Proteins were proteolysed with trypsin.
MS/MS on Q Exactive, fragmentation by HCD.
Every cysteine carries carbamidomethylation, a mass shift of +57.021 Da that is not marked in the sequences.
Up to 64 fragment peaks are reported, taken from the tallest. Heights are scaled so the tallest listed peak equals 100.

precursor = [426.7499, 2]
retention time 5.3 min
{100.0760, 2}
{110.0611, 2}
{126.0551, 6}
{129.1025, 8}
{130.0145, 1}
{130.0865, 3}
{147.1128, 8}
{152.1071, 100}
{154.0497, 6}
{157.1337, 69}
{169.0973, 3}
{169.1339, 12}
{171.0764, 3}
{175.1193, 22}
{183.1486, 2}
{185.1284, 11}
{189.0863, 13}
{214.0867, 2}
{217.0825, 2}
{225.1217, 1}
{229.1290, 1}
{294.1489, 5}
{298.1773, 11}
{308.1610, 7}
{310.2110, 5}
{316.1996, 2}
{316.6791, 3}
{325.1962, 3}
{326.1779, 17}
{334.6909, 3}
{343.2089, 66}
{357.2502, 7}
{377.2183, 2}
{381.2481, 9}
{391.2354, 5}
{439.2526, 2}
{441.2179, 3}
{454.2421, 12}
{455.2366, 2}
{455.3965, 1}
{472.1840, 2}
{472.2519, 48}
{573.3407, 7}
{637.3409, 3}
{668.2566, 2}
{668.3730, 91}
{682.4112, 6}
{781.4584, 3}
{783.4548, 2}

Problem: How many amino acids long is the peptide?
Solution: A total of 7 residues.

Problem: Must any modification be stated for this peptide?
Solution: Yes, it bears crotonylation on K3.

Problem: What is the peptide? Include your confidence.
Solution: ALK[Crotonyl]EPAR
How sure: 90%

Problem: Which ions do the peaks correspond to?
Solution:
m/z 157.1337: a2
m/z 169.0973: PA internal
m/z 175.1193: y1
m/z 185.1284: b2
m/z 229.1290: y2-NH3
m/z 310.2110: LK[Crotonyl] internal
m/z 325.1962: y3-H2O
m/z 334.6909: y5^2+
m/z 343.2089: y3
m/z 381.2481: b3
m/z 391.2354: y6^2+
m/z 439.2526: LK[Crotonyl]E internal
m/z 454.2421: y4-H2O
m/z 472.2519: y4
m/z 668.3730: y5
m/z 781.4584: y6

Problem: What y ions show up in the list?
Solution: y1, y3, y4, y5 and y6.